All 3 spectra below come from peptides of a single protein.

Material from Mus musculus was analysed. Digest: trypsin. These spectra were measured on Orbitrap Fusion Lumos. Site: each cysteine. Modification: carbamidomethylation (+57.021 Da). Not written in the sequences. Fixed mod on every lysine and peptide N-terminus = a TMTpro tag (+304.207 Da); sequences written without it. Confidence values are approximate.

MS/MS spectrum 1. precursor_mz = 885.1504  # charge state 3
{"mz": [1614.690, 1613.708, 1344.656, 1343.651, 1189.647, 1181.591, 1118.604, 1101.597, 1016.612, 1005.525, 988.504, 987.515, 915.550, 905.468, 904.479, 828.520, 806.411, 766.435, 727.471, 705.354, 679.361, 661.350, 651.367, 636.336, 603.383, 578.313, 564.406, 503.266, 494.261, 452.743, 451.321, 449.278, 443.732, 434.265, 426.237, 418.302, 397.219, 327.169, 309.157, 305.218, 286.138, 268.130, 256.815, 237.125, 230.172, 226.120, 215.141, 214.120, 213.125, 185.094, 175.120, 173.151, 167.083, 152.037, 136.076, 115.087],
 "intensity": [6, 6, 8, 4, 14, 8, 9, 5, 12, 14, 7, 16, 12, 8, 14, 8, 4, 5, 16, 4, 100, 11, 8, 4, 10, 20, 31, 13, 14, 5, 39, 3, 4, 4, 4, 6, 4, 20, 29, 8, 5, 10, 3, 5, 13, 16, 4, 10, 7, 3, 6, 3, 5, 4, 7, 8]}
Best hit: GSETPQTIAPSTYTSTYLK - 0.99
Marked peaks: y1 = 451.321; y2 = 564.406; y3 = 727.471; y4 = 828.520; y5 = 915.550; b3 = 578.313; b4 = 679.361; b6 = 904.479; b7 = 1005.525; b8 = 1118.604; b9 = 1189.647; y5-H2O^2 = 449.278; b4-H2O = 661.350; b7-H2O = 987.515; b7-NH3 = 988.504; a4 = 651.367; internal-PS-H2O = 167.083; internal-PS = 185.094; internal-TI = 215.141; internal-PQ = 226.120; internal-TPQ-H2O = 309.157; internal-TPQ = 327.169; imm Y = 136.076; intact tag = 305.218

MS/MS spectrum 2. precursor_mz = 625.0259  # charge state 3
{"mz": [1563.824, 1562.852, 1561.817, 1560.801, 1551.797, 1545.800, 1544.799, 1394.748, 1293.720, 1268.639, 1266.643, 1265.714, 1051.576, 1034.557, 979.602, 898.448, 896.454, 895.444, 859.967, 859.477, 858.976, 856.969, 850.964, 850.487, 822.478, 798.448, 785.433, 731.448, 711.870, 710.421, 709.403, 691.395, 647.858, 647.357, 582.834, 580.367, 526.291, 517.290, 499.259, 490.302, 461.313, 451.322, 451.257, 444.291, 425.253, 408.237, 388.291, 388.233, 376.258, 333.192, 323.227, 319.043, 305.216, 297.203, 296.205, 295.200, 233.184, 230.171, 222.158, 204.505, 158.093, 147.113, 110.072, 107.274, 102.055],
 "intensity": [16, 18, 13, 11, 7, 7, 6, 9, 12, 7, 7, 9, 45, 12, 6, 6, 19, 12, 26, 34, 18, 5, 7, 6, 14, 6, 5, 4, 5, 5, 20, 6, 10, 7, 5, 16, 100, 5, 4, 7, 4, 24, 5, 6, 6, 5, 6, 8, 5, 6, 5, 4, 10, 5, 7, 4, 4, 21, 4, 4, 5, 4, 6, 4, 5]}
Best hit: RLSSTSDIEEK - 0.98
Marked peaks: y1 = 451.322; y2 = 580.367; y3 = 709.403; y4 = 822.478; b1 = 461.313; b5^2 = 425.253; b7 = 1051.576; b7^2 = 526.291; b8^2 = 582.834; b9 = 1293.720; b9^2 = 647.357; b10^2 = 711.870; y3-H2O = 691.395; y10-H2O = 1394.748; b4-NH3 = 731.448; b7-NH3 = 1034.557; b7-H2O^2 = 517.290; a9 = 1265.714; imm E = 102.055; intact tag = 305.216; b9^2 13C = 647.858

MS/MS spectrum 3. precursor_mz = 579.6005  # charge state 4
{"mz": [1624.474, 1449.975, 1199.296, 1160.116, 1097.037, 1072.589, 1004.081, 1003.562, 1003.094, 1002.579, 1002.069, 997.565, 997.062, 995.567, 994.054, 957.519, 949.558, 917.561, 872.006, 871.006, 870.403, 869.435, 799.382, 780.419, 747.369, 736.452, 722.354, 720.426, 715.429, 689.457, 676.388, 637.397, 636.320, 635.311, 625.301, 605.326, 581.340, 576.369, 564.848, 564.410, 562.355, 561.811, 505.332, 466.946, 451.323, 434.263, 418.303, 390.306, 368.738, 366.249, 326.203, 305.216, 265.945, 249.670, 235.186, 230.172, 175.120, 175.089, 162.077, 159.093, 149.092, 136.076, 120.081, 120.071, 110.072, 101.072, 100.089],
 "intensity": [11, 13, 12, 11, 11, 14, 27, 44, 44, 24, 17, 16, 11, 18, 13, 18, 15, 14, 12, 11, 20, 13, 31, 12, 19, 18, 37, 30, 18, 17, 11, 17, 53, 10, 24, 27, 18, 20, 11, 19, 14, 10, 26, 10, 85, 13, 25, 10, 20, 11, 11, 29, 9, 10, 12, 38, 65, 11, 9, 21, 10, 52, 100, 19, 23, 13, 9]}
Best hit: ISALLDDKDKER - 0.99
Marked peaks: y1 = 175.120; y3^2 = 368.738; y6^3 = 466.946; y11^2 = 949.558; b1 = 418.303; b2 = 505.332; b3 = 576.369; b4 = 689.457; b6 = 917.561; a1 = 390.306; intact tag = 305.216

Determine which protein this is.
Protein phosphatase 1 regulatory subunit 12B (Ppp1r12b, Q8BG95).

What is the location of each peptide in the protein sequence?
ISALLDDKDKER (476-487), RLSSTSDIEEK (500-510), GSETPQTIAPSTYTSTYLK (536-554).

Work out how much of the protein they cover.
4%, that is 42 of 976 residues.